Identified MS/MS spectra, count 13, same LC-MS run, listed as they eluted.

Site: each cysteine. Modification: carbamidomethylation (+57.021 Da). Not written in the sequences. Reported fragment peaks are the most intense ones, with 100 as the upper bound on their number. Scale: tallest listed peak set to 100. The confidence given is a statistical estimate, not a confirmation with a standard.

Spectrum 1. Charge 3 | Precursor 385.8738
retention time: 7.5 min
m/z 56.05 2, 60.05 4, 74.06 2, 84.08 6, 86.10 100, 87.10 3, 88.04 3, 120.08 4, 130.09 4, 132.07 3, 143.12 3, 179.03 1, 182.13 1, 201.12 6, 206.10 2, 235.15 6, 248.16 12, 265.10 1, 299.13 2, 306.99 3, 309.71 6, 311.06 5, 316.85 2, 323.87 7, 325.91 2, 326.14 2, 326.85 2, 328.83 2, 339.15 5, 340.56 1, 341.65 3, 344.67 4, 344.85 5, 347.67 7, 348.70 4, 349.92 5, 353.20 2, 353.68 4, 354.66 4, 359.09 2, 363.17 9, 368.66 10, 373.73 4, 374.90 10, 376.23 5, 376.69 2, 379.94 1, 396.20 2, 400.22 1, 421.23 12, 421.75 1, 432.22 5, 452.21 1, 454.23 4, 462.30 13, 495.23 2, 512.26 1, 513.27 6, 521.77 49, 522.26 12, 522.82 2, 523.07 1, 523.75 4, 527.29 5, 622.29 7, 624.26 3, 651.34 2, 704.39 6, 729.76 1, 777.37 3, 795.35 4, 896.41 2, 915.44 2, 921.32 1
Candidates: {"ISNHGGQTLTK": "strong, 90%"}
Elemental formula: C48H82N16O17
Peak labels:
74.06: y1++
248.16: y2
462.30: y4
704.39: y7
421.23: y8++
521.77: y10++
201.12: b2
130.09: y1-NH3
777.37: b8-H2O
84.08: Imm-K-NH3
86.10: Imm-L/I
87.10: Imm-L/I 13C

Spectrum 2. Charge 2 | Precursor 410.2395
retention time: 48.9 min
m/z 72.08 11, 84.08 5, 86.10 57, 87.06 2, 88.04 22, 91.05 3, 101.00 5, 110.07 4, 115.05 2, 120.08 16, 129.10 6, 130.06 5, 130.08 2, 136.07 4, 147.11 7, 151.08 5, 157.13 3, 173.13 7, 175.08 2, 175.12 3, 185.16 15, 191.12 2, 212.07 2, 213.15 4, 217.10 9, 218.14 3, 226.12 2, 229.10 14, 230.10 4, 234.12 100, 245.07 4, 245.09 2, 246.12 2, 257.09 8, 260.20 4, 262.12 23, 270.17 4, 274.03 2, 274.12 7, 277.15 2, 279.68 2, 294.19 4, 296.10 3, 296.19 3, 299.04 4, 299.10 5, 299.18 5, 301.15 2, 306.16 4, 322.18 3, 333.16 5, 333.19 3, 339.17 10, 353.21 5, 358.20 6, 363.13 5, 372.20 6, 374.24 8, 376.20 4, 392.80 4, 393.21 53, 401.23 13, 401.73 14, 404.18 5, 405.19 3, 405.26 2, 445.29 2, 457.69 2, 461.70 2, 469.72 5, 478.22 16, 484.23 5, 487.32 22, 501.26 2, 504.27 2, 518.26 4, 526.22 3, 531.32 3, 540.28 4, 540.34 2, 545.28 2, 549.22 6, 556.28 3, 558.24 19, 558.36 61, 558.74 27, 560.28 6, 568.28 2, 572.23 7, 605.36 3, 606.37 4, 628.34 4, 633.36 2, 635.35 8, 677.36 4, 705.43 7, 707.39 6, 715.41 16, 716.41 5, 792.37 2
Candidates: {"NFAINLK": "very strong, 98%"}
Elemental formula: C38H62N10O10
Peak labels:
260.20: y2
374.24: y3
487.32: y4
558.36: y5
279.68: y5++
705.43: y6
353.21: y6++
262.12: b2
333.16: b3
560.28: b5
245.09: b2-NH3
87.06: a1
234.12: a2
401.23: parent-H2O++
401.73: parent-NH3++
86.10: Imm-L/I
120.08: Imm-F

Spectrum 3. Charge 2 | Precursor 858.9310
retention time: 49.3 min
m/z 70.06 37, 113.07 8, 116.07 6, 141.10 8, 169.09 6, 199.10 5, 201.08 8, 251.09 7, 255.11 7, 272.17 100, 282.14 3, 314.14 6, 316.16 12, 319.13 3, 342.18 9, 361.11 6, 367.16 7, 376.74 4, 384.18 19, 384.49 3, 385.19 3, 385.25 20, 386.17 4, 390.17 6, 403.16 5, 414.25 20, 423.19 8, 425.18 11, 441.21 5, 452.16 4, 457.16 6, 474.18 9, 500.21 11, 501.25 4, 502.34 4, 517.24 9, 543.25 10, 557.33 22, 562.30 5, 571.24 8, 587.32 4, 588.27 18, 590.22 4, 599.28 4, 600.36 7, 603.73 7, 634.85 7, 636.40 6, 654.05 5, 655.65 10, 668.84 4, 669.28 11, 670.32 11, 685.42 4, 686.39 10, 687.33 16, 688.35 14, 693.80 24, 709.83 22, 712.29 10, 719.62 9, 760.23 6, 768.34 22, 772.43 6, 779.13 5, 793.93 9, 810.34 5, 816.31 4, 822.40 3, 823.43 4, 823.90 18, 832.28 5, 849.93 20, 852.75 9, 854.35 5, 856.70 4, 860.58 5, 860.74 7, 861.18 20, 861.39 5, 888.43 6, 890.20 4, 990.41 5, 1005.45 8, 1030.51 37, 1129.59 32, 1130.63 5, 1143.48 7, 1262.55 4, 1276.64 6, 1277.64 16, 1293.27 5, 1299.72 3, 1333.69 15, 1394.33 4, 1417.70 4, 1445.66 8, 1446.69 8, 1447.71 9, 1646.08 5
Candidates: {"APTNGFVEESQTAIPR": "very strong, 99%"}
Elemental formula: C74H117N21O26
Peak labels:
272.17: y2
385.25: y3
557.33: y5
772.43: y7
1030.51: y9
1129.59: y10
1276.64: y11
1333.69: y12
1447.71: y13
169.09: b2
384.18: b4
441.21: b5
588.27: b6
687.33: b7
1445.66: b14
367.16: b4-NH3
423.19: b5-H2O
571.24: b6-NH3
670.32: b7-NH3
1143.48: b11-NH3
141.10: a2
849.93: parent-H2O++
474.18: int(EESQ)
70.06: Imm-P

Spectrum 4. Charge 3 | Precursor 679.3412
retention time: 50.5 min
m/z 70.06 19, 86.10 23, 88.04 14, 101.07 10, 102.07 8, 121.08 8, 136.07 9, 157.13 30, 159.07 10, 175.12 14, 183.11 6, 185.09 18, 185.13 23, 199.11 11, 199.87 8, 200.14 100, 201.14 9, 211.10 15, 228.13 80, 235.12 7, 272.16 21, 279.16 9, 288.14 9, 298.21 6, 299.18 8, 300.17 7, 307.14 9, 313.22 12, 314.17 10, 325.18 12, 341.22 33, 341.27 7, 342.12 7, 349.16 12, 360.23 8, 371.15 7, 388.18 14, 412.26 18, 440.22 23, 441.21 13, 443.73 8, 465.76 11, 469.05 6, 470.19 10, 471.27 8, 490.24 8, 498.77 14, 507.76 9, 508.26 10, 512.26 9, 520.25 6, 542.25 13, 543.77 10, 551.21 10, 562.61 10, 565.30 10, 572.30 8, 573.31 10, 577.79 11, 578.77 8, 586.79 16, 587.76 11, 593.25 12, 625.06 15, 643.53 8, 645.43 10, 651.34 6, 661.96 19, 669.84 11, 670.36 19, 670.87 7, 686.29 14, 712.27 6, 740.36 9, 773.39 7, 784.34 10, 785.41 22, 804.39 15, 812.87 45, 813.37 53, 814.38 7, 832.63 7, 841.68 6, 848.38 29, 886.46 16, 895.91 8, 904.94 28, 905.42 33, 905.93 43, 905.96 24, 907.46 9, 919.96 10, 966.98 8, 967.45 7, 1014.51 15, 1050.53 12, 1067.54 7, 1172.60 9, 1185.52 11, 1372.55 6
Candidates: {"NILAPGVADPHGTWHYCK": "strong, 90%"}
Elemental formula: C92H134N26O25S
Peak labels:
307.14: y2
1185.52: y9
686.29: y11++
812.87: y14++
848.38: y15++
904.94: y16++
228.13: b2
341.22: b3
412.26: b4
895.91: y16-H2O++
211.10: b2-NH3
200.14: a2
313.22: a3
70.06: Imm-P
86.10: Imm-L/I
136.07: Imm-Y
813.37: y14++ 13C

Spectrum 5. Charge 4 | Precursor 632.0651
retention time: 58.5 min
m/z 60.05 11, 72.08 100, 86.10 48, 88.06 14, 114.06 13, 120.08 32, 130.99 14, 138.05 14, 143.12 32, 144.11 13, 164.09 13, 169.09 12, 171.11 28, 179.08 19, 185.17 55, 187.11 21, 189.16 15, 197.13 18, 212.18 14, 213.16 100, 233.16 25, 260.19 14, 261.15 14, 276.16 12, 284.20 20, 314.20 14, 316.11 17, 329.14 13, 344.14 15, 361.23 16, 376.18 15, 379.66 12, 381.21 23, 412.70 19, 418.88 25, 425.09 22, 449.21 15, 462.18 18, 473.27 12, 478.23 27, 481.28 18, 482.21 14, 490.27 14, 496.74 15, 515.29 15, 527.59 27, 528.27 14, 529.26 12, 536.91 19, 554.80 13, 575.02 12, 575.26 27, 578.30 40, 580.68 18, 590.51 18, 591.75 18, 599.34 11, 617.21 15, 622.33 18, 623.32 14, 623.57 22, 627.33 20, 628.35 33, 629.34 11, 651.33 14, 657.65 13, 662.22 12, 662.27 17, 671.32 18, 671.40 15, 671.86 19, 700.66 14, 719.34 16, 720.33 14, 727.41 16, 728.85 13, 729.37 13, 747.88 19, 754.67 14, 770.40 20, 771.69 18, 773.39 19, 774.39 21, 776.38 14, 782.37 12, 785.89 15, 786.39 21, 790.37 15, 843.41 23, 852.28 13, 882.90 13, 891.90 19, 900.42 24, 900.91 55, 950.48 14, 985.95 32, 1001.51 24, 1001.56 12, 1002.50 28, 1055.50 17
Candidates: {"LVVDEAVNDDNSVVSLHPNTMEK": "strong, 90%"}
Elemental formula: C106H173N29O40S
Peak labels:
719.34: y6
578.30: y10++
418.88: y11+++
785.89: y14++
843.41: y15++
900.42: y16++
771.69: y21+++
213.16: b2
627.33: b6
891.90: y16-NH3++
185.17: a2
599.34: a6
60.05: Imm-S
72.08: Imm-V
86.10: Imm-L/I
786.39: y14++ 13C

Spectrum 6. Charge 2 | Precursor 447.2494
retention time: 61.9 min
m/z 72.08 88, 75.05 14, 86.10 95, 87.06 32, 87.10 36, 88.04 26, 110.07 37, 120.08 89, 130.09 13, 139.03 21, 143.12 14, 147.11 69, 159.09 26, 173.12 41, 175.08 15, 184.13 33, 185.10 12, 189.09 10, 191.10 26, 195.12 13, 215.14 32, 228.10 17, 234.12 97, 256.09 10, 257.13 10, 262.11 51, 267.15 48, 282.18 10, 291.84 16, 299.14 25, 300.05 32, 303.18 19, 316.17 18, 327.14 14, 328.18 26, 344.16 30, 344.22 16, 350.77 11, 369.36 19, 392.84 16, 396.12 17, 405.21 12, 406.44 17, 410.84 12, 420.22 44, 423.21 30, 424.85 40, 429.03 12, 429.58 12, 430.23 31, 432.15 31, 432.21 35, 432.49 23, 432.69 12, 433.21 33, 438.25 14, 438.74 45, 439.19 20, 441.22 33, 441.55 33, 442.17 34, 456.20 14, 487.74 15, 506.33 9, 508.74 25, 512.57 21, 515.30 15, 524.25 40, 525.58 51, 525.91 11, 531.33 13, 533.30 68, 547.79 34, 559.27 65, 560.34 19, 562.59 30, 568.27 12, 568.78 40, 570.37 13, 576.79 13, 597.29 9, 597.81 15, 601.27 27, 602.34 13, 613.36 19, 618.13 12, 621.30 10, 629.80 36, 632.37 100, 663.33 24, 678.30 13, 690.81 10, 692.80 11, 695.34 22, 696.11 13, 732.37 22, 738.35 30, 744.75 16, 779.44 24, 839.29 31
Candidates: {"NFVLSWK": "very strong, 98%"}
Elemental formula: C44H64N10O10
Peak labels:
147.11: y1
420.22: y3
533.30: y4
632.37: y5
779.44: y6
262.11: b2
130.09: y1-NH3
316.17: y2-NH3
515.30: y4-H2O
344.16: b3-NH3
87.06: a1
234.12: a2
72.08: Imm-V
86.10: Imm-L/I
120.08: Imm-F
159.09: Imm-W

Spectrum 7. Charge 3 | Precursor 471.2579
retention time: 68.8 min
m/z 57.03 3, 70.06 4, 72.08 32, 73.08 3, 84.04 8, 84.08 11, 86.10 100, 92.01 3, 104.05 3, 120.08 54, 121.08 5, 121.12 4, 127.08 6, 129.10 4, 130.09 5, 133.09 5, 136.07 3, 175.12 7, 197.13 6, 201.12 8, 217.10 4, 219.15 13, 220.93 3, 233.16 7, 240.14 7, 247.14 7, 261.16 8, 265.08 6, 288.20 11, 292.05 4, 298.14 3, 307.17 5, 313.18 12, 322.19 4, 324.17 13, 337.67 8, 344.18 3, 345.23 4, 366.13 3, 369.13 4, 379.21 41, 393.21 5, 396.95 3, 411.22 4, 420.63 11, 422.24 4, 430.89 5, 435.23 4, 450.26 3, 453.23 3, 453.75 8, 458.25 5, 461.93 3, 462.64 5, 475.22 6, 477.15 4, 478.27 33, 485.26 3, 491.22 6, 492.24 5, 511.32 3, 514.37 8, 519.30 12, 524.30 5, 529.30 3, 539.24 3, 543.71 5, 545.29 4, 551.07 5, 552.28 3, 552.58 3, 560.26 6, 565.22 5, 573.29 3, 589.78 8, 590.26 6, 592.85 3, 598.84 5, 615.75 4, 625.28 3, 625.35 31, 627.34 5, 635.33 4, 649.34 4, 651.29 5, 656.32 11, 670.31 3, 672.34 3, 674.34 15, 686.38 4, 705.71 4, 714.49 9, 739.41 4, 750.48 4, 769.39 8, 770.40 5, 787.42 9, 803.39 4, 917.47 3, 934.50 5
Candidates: {"TDKDLTIFVGFR": "very strong, 99%"}
Elemental formula: C65H102N16O19
Peak labels:
175.12: y1
322.19: y2
379.21: y3
478.27: y4
625.35: y5
573.29: b5
674.34: b6
337.67: b6++
787.42: b7
934.50: b8
656.32: b6-H2O
770.40: b7-NH3
917.47: b8-NH3
545.29: a5
261.16: int(IF)
72.08: Imm-V
86.10: Imm-L/I
120.08: Imm-F

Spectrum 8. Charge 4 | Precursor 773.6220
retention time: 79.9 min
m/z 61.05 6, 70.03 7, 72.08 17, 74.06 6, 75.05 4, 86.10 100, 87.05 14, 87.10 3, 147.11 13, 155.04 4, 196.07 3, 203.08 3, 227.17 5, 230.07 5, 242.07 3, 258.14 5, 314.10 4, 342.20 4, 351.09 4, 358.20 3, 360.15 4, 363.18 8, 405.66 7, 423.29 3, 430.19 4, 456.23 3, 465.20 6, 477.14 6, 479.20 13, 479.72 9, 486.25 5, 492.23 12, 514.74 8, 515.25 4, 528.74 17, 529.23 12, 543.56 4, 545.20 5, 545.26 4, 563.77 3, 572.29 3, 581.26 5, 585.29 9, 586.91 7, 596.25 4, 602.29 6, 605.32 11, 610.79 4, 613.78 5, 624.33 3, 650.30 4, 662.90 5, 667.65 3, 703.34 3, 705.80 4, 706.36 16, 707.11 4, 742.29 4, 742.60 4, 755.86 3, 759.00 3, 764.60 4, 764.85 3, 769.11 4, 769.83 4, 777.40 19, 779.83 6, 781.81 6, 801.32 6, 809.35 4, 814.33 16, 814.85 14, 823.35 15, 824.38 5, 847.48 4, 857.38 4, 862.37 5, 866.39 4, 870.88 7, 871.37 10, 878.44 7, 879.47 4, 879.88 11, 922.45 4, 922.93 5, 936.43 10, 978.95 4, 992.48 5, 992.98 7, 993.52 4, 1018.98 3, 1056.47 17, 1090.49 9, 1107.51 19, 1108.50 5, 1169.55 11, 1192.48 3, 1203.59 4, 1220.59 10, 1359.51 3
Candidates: {"LHFHDCFVIGCDGSLLLDNTATIESEK": "very strong, 99%"}
Elemental formula: C134H207N35O45S2
Peak labels:
147.11: y1
74.06: y1++
363.18: y3
492.23: y4
605.32: y5
706.36: y6
777.40: y7
878.44: y8
992.48: y9
1107.51: y10
1220.59: y11
650.30: b5
405.66: b6++
479.20: b7++
1056.47: b8
528.74: b8++
1169.55: b9
585.29: b9++
613.78: b10++
779.83: b13++
823.35: b14++
879.88: b15++
936.43: b16++
992.98: b17++
258.14: y2-H2O
1090.49: y10-NH3
545.26: y10-H2O++
1203.59: y11-NH3
602.29: y11-NH3++
814.33: b14-H2O++
870.88: b15-H2O++
769.11: parent-H2O++++
227.17: int(LL)
230.07: int(DN)
72.08: Imm-V
86.10: Imm-L/I
87.05: Imm-N

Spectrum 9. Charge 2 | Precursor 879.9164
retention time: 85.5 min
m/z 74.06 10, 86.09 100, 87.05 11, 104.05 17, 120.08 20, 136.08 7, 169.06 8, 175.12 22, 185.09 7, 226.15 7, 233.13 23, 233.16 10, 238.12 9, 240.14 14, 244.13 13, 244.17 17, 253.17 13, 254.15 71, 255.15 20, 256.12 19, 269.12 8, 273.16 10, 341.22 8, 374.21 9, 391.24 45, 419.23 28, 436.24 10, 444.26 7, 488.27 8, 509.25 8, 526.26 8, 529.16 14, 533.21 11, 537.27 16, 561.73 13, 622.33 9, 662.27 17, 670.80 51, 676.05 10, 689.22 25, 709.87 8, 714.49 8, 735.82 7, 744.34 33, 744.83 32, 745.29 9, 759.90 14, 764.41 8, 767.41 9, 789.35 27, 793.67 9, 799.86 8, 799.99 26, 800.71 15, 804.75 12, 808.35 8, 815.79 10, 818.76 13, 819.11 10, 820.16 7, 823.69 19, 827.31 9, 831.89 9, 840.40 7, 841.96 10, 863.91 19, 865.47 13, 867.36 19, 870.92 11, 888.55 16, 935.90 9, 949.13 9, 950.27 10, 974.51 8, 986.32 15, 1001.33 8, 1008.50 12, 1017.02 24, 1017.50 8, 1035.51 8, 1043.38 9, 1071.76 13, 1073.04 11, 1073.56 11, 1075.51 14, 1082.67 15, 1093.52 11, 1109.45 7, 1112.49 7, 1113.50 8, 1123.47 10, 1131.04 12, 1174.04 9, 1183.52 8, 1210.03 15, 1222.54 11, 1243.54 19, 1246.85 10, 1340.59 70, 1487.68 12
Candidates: {"GTLFPMCGMNLTFNR": "very strong, 99%"}
Elemental formula: C76H119N21O21S3
Peak labels:
436.24: y3
537.27: y4
764.41: y6
1112.49: y9
1243.54: y10
1340.59: y11
670.80: y11++
1487.68: y12
744.34: y12++
419.23: b4
1109.45: b10
1222.54: b11
662.27: y11-NH3++
735.82: y12-NH3++
254.15: b3-H2O
789.35: b7-H2O
244.17: a3
391.24: a4
870.92: parent-H2O++
74.06: Imm-T
86.09: Imm-L/I
87.05: Imm-N
104.05: Imm-M
120.08: Imm-F
1113.50: y9 13C

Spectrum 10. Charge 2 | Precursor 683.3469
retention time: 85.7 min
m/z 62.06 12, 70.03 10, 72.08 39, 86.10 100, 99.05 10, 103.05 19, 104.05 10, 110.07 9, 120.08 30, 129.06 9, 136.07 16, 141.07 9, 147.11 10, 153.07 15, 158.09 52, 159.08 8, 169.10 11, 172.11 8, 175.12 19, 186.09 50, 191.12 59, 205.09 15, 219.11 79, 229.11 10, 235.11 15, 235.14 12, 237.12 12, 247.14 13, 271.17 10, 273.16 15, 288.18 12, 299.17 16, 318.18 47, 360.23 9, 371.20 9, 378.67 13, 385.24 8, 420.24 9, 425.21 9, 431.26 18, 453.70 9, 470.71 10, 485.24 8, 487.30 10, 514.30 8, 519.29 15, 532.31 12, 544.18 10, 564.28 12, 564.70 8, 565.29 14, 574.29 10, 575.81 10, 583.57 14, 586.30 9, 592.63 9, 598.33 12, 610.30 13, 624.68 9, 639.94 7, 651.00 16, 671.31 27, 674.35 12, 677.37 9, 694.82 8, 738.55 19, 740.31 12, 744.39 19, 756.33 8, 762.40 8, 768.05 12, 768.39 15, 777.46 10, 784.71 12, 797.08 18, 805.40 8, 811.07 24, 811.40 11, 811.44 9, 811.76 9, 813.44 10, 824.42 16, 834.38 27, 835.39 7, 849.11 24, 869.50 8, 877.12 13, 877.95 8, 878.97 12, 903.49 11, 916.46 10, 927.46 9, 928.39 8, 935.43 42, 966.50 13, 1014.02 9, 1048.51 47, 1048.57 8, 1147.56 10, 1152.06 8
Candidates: {"AFVLTYSFFDR": "very strong, 99%"}
Elemental formula: C67H92N14O17
Peak labels:
175.12: y1
671.31: y5
834.38: y6
935.43: y7
1048.51: y8
1147.56: y9
574.29: y9++
219.11: b2
318.18: b3
431.26: b4
532.31: b5
158.09: y1-NH3
565.29: y9-H2O++
514.30: b5-H2O
677.37: b6-H2O
191.12: a2
674.35: parent-H2O++
360.23: int(FVL)
72.08: Imm-V
86.10: Imm-L/I
120.08: Imm-F
136.07: Imm-Y

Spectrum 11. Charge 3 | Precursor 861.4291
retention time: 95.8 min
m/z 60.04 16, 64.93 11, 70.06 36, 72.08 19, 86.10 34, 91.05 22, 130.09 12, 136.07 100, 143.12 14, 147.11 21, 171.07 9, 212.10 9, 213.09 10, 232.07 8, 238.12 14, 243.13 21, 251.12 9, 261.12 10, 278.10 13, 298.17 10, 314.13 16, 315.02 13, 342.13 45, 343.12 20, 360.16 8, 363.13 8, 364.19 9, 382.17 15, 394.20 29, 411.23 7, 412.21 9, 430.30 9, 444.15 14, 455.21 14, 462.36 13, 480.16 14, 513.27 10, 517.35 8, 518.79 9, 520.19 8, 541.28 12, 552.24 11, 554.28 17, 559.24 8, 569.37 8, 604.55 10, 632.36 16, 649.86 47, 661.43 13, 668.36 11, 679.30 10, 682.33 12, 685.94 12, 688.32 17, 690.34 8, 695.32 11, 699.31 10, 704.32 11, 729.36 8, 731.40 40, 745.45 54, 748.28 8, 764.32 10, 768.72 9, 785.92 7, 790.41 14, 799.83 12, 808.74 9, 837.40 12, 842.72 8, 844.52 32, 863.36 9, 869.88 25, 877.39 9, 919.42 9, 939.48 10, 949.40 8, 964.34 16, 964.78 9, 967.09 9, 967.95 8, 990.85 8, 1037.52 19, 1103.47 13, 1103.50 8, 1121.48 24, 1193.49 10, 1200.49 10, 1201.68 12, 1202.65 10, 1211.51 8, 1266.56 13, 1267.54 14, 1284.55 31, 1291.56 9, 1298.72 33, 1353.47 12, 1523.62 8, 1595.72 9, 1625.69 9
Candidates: {"GGPSLEFTCTAYPDEIVIDSLAVK": "very strong, 99%"}
Elemental formula: C115H180N26O39S
Peak labels:
147.11: y1
430.30: y4
632.36: y6
745.45: y7
844.52: y8
1201.68: y11
1298.72: y12
649.86: y12++
731.40: y13++
212.10: b3
412.21: b5
688.32: b7
949.40: b9
1121.48: b11
1284.55: b12
1625.69: b15
130.09: y1-NH3
394.20: b5-H2O
1103.50: b11-H2O
1266.56: b12-H2O
213.09: int(PD)
243.13: int(LE)
342.13: int(PDE)
363.13: int(TCT)
455.21: int(PDEI)
554.28: int(PDEIV)
60.04: Imm-S
70.06: Imm-P
72.08: Imm-V
86.10: Imm-L/I
136.07: Imm-Y

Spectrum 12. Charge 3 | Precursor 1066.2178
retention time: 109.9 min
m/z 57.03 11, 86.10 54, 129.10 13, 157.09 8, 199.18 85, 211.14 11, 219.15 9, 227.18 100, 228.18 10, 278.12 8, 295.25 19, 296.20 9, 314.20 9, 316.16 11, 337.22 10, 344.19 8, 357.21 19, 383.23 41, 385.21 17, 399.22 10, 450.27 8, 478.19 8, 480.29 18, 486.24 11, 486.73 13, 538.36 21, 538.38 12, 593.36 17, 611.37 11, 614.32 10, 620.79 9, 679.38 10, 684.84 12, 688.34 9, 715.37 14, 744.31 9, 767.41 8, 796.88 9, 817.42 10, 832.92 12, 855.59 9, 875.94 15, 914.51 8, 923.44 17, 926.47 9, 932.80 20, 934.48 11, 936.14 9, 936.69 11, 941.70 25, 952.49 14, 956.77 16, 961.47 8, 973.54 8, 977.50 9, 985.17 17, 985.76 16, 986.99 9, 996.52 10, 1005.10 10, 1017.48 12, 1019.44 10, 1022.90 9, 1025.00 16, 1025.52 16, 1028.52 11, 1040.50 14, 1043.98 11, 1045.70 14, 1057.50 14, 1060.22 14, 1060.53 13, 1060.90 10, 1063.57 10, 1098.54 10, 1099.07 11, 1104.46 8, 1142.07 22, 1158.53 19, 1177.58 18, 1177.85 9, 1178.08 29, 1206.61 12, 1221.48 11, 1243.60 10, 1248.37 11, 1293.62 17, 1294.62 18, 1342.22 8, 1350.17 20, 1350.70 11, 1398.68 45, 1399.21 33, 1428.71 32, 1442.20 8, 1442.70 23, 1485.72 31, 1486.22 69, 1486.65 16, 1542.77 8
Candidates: {"IISSPLTMASFGDVLHVPSYESVSSLFNAK": "strong, 90%"}
Elemental formula: C145H226N34O45S
Peak labels:
679.38: y6
952.49: y9
1428.71: y13
832.92: y15++
996.52: y18++
1025.00: y19++
1098.54: y20++
1142.07: y21++
1177.58: y22++
1293.62: y24++
1350.17: y25++
1398.68: y26++
1442.20: y27++
1485.72: y28++
227.18: b2
314.20: b3
611.37: b6
914.51: b9
129.10: y1-H2O
934.48: y9-H2O
296.20: b3-H2O
383.23: b4-H2O
480.29: b5-H2O
593.36: b6-H2O
1350.70: b26-H2O++
199.18: a2
1060.22: parent-H2O+++
1060.53: parent-NH3+++
385.21: int(ISSP)
86.10: Imm-L/I
1178.08: y22++ 13C
1442.70: y27++ 13C
1486.22: y28++ 13C

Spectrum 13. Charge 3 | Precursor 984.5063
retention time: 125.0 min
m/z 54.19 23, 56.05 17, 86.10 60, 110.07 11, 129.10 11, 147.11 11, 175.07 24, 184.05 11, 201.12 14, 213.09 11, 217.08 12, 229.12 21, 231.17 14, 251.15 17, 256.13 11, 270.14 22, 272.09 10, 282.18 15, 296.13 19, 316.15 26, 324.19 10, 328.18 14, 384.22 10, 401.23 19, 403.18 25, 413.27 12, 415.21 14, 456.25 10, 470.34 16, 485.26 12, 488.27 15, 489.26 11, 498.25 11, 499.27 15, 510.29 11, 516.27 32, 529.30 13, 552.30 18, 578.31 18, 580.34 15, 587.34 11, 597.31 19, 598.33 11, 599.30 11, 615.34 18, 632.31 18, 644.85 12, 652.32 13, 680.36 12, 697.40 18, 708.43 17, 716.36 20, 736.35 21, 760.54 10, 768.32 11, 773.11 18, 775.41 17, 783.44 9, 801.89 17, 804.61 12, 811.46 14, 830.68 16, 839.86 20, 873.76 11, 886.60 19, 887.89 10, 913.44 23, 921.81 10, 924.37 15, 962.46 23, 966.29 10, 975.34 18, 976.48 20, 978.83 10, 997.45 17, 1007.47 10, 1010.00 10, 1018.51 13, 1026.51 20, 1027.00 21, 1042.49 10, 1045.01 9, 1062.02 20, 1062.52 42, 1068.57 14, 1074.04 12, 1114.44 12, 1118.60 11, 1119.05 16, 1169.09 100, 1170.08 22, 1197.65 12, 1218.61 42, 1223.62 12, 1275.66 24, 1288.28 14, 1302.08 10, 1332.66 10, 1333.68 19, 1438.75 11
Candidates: {"SSLDLVTIAQALHWFDLQNFYDQVK": "very strong, 99%"}
Elemental formula: C137H203N33O40
Peak labels:
147.11: y1
489.26: y4
652.32: y5
913.44: y7
801.89: y12++
962.46: y15++
1026.51: y16++
1062.02: y17++
1169.09: y19++
1218.61: y20++
1332.66: y22++
175.07: b2
403.18: b4
516.27: b5
615.34: b6
129.10: y1-H2O
270.14: b3-H2O
498.25: b5-H2O
811.46: b8-H2O
1223.62: b21-NH3++
488.27: a5
587.34: a6
978.83: parent-NH3+++
86.10: Imm-L/I
110.07: Imm-H
1062.52: y17++ 13C

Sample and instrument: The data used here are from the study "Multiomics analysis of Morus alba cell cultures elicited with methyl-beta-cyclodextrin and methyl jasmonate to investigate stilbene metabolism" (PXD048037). Sample species: Morus alba. Sample conditions: material: suspension culture cells; extract: total protein, phenol extraction, tryptic digest; treatment: control (unelicited); time: 24 h. Digestion was done with trypsin. MS2 spectra: CID, acquired on 6550 iFunnel Q-TOF LC/MS.